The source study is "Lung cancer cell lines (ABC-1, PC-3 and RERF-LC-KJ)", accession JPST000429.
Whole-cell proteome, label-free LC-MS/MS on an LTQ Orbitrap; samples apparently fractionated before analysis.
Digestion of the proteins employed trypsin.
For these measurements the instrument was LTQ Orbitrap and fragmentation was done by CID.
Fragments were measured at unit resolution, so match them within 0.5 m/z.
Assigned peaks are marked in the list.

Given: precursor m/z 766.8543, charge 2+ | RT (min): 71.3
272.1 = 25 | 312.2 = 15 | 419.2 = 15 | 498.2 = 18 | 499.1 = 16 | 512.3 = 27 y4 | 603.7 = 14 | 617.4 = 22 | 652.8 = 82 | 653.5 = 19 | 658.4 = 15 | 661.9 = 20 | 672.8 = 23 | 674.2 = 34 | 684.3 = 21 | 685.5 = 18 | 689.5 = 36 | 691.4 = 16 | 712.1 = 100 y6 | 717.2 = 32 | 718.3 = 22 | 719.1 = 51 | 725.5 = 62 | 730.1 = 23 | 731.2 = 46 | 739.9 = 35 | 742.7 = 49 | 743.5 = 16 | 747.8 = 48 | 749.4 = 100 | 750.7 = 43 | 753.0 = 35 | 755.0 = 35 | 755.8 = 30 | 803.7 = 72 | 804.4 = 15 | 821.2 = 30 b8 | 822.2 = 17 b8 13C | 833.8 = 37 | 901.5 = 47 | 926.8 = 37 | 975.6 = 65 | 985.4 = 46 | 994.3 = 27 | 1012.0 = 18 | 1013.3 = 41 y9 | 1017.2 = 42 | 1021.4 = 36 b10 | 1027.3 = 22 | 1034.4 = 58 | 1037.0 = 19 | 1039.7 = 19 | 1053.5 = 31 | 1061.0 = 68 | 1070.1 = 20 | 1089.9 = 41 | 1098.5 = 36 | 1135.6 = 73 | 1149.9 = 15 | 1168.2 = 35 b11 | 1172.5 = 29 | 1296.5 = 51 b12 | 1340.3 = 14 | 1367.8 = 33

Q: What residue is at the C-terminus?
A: Methionine, M.

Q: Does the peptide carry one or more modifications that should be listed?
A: Modified: yes (oxidation on M14).

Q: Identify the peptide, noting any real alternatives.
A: {"DPYSGSTISLFQAM(+15.99)": "98%"}

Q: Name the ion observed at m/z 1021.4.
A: The peak at m/z 1021.4 is b10: the first 10 residues (DPYSGSTISL), charge 1+.

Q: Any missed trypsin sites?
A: No missed cleavages.

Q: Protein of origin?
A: Plectin (PLEC, Q15149), residues 3575 to 3588.

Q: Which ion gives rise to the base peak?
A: m/z 712.1 corresponds to y6, i.e. the last 6 residues (SLFQAM), charge 1+.